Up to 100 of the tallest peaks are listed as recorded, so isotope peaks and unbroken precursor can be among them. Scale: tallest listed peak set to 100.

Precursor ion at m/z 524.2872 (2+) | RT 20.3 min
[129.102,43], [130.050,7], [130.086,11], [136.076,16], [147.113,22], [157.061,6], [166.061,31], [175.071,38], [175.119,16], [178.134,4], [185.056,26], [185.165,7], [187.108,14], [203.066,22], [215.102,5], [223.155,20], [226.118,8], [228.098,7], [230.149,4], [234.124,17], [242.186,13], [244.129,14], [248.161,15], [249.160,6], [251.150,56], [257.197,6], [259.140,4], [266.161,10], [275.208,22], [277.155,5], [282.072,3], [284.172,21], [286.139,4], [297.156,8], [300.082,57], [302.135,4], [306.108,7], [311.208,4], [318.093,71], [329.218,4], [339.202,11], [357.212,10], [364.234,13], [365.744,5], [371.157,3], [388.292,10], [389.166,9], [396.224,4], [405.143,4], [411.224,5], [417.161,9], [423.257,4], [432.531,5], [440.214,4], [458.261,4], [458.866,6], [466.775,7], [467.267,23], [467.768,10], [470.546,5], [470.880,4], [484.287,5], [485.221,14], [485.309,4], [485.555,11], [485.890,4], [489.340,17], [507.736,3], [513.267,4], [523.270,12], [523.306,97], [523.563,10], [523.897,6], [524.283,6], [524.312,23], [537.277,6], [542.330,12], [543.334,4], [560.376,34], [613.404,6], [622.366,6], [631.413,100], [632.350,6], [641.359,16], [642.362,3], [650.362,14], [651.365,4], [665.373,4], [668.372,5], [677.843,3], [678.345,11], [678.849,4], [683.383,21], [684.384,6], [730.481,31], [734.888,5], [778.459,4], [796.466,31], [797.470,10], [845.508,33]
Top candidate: DSDVAATLKK - 0.99
Calculated monoisotopic mass: 1046.5608 Da; Mass error: -0.9 ppm; Share of listed intensity explained: 47%; Bond coverage: 9 of 9; Taxon: Homo sapiens
Matched peaks: 129.102 y1-H2O; 130.086 y1-NH3; 147.113 y1; 175.071 a2; 185.056 b2-H2O; 187.108 internal DV-CO; 203.066 b2; 215.102 internal DV; 226.118 internal AAT-H2O; 242.186 internal LK; 244.129 internal AAT; 257.197 y2-H2O; 275.208 y2; 286.139 internal DVA; 300.082 b3-H2O; 302.135 internal SDV; 318.093 b3; 357.212 internal AATL; 365.744 y7²⁺; 388.292 y3; 389.166 a4; 417.161 b4; 423.257 y8²⁺; 458.261 y9-NH3²⁺; 466.775 y9²⁺; 489.340 y4; 524.283 parent²⁺; 560.376 y5; 613.404 y6-H2O; 631.413 y6; 730.481 y7; 845.508 y8

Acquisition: The sample was prepared from Homo sapiens. Recorded for this sample: clinical group: histologically normal; time: fetal; material: gut; extract: basic reversed-phase peptide fractionation; method: basic reversed-phase fractionation, LTQ Orbitrap Elite; fraction: 23. Precursors were fragmented using HCD.